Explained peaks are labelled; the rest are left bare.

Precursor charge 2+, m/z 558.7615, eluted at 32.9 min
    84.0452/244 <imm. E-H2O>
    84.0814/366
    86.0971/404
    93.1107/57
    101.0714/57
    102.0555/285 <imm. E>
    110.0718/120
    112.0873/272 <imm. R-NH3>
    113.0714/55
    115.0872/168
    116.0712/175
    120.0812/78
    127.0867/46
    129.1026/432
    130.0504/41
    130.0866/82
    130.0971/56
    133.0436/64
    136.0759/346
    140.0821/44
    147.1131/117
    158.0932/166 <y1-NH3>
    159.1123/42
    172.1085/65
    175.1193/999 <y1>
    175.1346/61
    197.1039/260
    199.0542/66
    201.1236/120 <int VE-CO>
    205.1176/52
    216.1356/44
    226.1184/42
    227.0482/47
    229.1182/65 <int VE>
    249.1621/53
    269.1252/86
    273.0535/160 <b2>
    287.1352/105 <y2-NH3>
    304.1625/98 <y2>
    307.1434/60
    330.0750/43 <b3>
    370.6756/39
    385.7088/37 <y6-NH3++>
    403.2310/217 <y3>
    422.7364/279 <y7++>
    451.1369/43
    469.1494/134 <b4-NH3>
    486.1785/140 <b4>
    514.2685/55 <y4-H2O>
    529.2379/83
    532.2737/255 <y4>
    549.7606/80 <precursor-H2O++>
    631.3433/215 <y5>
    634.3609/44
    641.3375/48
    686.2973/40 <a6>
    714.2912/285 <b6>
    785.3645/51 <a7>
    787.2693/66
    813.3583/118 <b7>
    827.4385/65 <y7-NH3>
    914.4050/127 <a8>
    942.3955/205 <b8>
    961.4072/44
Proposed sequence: C[+39.9949]EGRVEVER, medium, 75%

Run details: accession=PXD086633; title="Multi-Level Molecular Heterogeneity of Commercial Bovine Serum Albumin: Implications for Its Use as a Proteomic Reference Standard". The sample derives from Bos taurus. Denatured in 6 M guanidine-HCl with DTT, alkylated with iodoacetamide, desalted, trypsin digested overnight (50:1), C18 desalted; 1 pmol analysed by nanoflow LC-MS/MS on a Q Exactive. Sample conditions: material: commercial serum albumin preparation; commercial source: VWR; extract: reduced, carbamidomethylated, trypsin digest. Protein cleavage by trypsin. The instrument in this experiment was Q Exactive; ions were fragmented by HCD.